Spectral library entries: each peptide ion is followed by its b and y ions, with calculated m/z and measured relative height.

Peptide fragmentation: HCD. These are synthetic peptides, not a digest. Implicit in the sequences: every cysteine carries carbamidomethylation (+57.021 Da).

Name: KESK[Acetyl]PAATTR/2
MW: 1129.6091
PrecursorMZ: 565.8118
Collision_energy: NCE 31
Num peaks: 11
175.119 7 y1
258.145 21 b2
345.177 6 b3
377.214 2 y3
515.282 17 b4
519.289 2 y5
616.341 100 y6
754.409 3 b7
786.447 8 y7
873.479 74 y8
1002.521 47 y9

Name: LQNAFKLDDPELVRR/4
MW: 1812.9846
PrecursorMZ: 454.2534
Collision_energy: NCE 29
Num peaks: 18
175.119 3 y1
242.150 7 b2
272.190 5 y4^2
356.193 1 b3
385.238 100 y6^2
414.238 3 y10^3
427.230 1 b4
442.751 10 y7^2
463.261 4 y11^3
486.940 5 y12^3
500.265 9 y8^2
524.955 23 y13^3
556.807 19 y9^2
567.641 10 y14^3
620.854 10 y10^2
694.388 8 y11^2
729.907 3 y12^2
769.468 3 y6

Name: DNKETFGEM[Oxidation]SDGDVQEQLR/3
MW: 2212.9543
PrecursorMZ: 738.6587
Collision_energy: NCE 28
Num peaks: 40
175.119 18 y1
230.077 8 b2
288.203 16 y2
337.185 5 y5^2
358.172 6 b3
386.719 5 y6^2
416.262 22 y3
461.201 5 b8^2
472.743 1 y8^2
487.215 13 b4
530.257 3 y9^2
534.719 9 b9^2
545.304 51 y4
573.773 4 y10^2
578.235 3 b10^2
588.262 22 b5
635.748 3 b11^2
647.291 15 y11^2
664.259 2 b12^2
673.363 100 y5
711.812 3 y12^2
721.772 10 b13^2
735.331 25 b6
740.323 6 y13^2
771.307 4 b14^2
772.431 39 y6
792.352 6 b7
813.857 9 y14^2
864.381 3 y15^2
887.458 22 y7
921.395 20 b8
944.480 59 y8
992.949 7 y17^2
1059.506 26 y9
1068.430 6 b9
1146.539 35 y10
1155.462 3 b10
1270.489 4 b11
1293.574 3 y11
1442.538 7 b13

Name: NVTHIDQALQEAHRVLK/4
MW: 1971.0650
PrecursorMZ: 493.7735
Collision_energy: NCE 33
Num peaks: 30
147.113 38 y1
214.119 26 b2
260.197 19 y2
326.716 10 y5^2
327.526 2 y8^3
340.672 1 b6^2
359.265 7 y3
362.235 20 y6^2
365.221 12 y9^3
426.756 29 y7^2
452.225 3 b4
490.785 76 y8^2
515.366 20 y4
547.327 100 y9^2
553.309 36 y14^3
582.846 54 y10^2
586.992 37 y15^3
609.327 2 b16^3
646.875 14 y11^2
652.425 33 y5
680.336 8 b6
704.389 40 y12^2
723.462 42 y6
760.931 56 y13^2
808.395 6 b7
829.460 2 y14^2
852.505 47 y7
879.432 7 b8
980.564 29 y8
1093.648 3 y9

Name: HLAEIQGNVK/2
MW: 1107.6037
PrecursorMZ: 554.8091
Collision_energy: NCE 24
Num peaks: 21
147.113 7 y1
246.181 4 y2
251.150 89 b2
322.187 7 b3
346.690 2 b6^2
360.224 2 y3
417.246 5 y4
432.222 2 b8^2
451.230 7 b4
481.756 3 b9^2
486.280 2 y9^2
545.304 6 y5
564.314 5 b5
658.388 9 y6
692.373 4 b6
749.394 2 b7
787.431 13 y7
858.468 100 y8
863.437 8 b8
962.505 8 b9
971.552 26 y9

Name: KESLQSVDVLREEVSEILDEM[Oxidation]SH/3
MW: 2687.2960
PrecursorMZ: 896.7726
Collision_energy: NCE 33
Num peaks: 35
156.077 100 y1
243.109 46 y2
258.145 14 b2
345.177 7 b3
390.144 13 y3
458.261 6 b4
519.187 10 y4
586.320 5 b5
628.354 3 b11^2
634.214 11 y5
673.352 2 b6
692.875 1 b12^2
747.298 8 y6
757.396 6 b13^2
772.420 3 b7
806.931 4 b14^2
850.447 3 b15^2
851.901 1 y14^2
887.447 6 b8
901.435 5 y15^2
914.968 13 b16^2
958.949 2 y16^2
971.510 8 b17^2
986.515 1 b9
989.424 3 y8
1008.483 2 y17^2
1028.052 3 b18^2
1051.999 5 y18^2
1076.456 3 y9
1085.566 8 b19^2
1116.028 3 y19^2
1150.087 3 b20^2
1172.570 2 y20^2
1216.087 5 y21^2
1280.608 2 y22^2

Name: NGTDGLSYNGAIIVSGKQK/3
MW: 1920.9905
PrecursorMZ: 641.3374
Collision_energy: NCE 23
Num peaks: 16
172.072 17 b2
273.119 17 b3
388.146 8 b4
547.320 8 y5
557.833 8 y11^2
558.252 4 b6
639.364 25 y12^2
646.388 12 y6
682.880 100 y13^2
739.422 12 y14^2
759.472 8 y7
767.933 58 y15^2
825.446 92 y16^2
872.556 4 y8
875.970 25 y17^2
904.481 12 y18^2

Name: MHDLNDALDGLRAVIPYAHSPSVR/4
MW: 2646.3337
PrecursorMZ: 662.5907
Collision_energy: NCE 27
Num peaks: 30
175.119 13 y1
269.107 100 b2
341.685 40 y6^2
377.204 13 y7^2
384.134 20 b3
458.272 47 y4
497.218 7 b4
507.262 47 y9^2
541.642 53 y15^3
545.304 53 y5
632.321 13 b17^3
641.358 13 y18^3
679.701 7 y19^3
682.363 40 y6
701.686 20 b19^3
717.715 20 y20^3
730.697 7 b20^3
753.400 20 y7
755.410 27 y21^3
761.378 13 b14^2
793.752 93 y22^3
811.960 13 y15^2
817.920 47 b15^2
839.438 13 y23^3
869.473 13 y16^2
916.464 7 y8
947.978 7 b17^2
983.496 20 b18^2
1013.516 27 y9
1025.436 13 b9

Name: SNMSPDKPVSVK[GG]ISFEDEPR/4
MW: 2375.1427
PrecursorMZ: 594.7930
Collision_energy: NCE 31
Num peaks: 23
175.119 7 y1
202.082 62 b2
272.172 35 y2
333.123 11 b3
401.214 15 y3
420.155 5 b4
516.241 23 y4
617.807 14 y9^2
645.284 32 y5
653.006 18 y16^3
667.341 4 y10^2
682.016 8 y17^3
710.857 6 y11^2
792.352 36 y6
808.918 18 y13^2
872.965 7 y14^2
879.384 100 y7
930.479 8 y15^2
930.962 4 b16^2
979.005 10 y16^2
992.468 42 y8
1022.521 4 y17^2
1234.606 7 y9

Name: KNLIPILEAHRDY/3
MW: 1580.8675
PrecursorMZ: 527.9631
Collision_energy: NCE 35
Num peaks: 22
182.081 41 y1
283.687 13 b5^2
295.638 14 y4^2
331.156 25 y5^2
356.229 18 b3
395.678 7 y6^2
452.220 23 y7^2
453.209 16 y3
469.313 79 b4
508.762 6 y8^2
557.288 79 y9^2
566.366 40 b5
590.268 49 y4
613.830 7 y10^2
661.305 80 y5
679.450 73 b6
727.394 4 y12^2
790.348 100 y6
792.534 11 b7
903.432 98 y7
1016.516 9 y8
1113.569 64 y9

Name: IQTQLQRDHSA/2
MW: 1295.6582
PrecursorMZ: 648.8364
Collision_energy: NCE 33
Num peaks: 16
177.087 12 y2
242.150 69 b2
314.146 12 y3
343.198 20 b3
477.741 3 y8^2
528.265 25 y9^2
560.797 14 b9^2
585.274 67 y5
592.294 36 y10^2
604.313 18 b10^2
713.333 31 y6
826.417 37 y7
954.475 22 y8
983.527 21 b8
1055.523 100 y9
1183.581 6 y10

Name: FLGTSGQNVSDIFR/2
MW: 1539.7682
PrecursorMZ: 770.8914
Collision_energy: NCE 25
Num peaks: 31
175.119 16 y1
261.160 57 b2
318.181 22 b3
322.187 28 y2
419.229 23 b4
435.271 21 y3
489.754 4 y8^2
506.261 7 b5
518.265 3 y9^2
550.298 15 y4
561.781 10 y10^2
563.282 2 b6
612.304 13 y11^2
637.330 91 y5
640.815 76 y12^2
691.341 8 b7
697.357 32 y13^2
736.399 24 y6
805.384 5 b8
850.442 53 y7
904.452 13 b9
978.500 18 y8
991.484 2 b10
1035.522 66 y9
1106.511 7 b11
1122.554 79 y10
1219.595 5 b12
1223.601 19 y11
1280.623 100 y12
1366.664 2 b13
1393.707 2 y13

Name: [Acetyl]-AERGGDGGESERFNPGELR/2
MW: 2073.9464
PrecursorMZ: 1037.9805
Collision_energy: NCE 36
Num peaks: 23
175.119 15 y1
243.098 2 b2
288.203 20 y2
399.199 12 b3
456.220 2 b4
474.267 1 y4
513.242 5 b5
571.320 16 y5
602.807 3 y10^2
628.269 100 b6
724.350 19 y13^2
742.311 2 b8
752.824 2 b14^2
829.861 3 b16^2
832.431 10 y7
838.885 4 y16^2
871.354 6 b9
894.383 10 b17^2
950.925 27 b18^2
988.532 6 y8
1087.429 3 b11
1204.607 3 y10
1447.692 10 y13